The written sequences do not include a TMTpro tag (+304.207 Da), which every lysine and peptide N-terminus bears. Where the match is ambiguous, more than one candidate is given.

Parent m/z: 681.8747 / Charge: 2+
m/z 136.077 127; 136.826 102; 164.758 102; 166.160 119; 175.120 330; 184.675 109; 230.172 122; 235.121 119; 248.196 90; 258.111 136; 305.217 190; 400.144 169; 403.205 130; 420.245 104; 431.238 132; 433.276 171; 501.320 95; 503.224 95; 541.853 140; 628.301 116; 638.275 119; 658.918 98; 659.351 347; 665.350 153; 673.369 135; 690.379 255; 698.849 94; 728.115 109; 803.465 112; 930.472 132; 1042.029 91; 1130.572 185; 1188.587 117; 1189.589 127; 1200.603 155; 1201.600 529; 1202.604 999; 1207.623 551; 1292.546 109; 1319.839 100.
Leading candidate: QQELEQQR
Conf.: strong
Modified residues: only the fixed ones
Chemical formula: C50[13C]7H96N16[15N]2O20
Theoretical neutral mass: 1361.7224 Da
Bond coverage: 5 of 7
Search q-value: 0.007
From protein: Histone deacetylase 5 (Hdac5, Q9Z2V6)
Residues: 129-136
Labelled peaks:
y1	175.120
tag ion	305.217
y3	431.238
b1	433.276
y5	673.369
b3	690.379
b4	803.465
y7	930.472

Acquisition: Taxon: Mus musculus. The sample: run type: fraction series; material: hippocampus; fraction: 15. Protein cleavage by trypsin. Measured on Orbitrap Exploris 480 (HCD).